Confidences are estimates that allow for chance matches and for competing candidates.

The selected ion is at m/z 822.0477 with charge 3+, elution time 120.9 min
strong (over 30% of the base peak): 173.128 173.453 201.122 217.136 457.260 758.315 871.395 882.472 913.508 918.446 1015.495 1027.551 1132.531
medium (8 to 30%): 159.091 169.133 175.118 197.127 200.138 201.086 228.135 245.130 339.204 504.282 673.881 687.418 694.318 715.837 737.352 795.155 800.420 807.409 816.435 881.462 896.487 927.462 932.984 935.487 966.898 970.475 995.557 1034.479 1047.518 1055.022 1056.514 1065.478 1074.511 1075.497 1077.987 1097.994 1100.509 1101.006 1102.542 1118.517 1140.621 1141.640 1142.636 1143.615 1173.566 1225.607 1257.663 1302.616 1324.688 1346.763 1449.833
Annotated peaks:
y6+	758.315
y7+	871.395
b2+	201.122
b16-H2O++	918.446
y19++	1132.531
a2+	173.128
y6-CH4SO+	694.318
y19-CH4SO++ iso1	1101.006
b10+	1074.511
b12+	1302.616
b16++	927.462
b11+	1173.566
y8+	1034.479
y19-CH4SO++	1100.509
y1+	175.118
b13++	715.837
b10-H2O+	1056.514
Best candidate: SLATDETREAVEQYIFDSSM[Oxidation]R
ID confidence: 90%
Other candidates: none in contention
PTMs: oxidation on M20; Chemical formula: C103H162N28O40S; Calculated monoisotopic mass: 2463.1224 Da; Error: -0.5 ppm; Explained intensity: 29%; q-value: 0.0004; Neutral mass: 2463.121 Da; Order not shown by the fragments: S1-L2, A3-A10, D17-M20

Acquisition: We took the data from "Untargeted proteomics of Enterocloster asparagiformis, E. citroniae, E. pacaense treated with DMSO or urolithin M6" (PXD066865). Digestion was done with trypsin. Instrument | Orbitrap Fusion.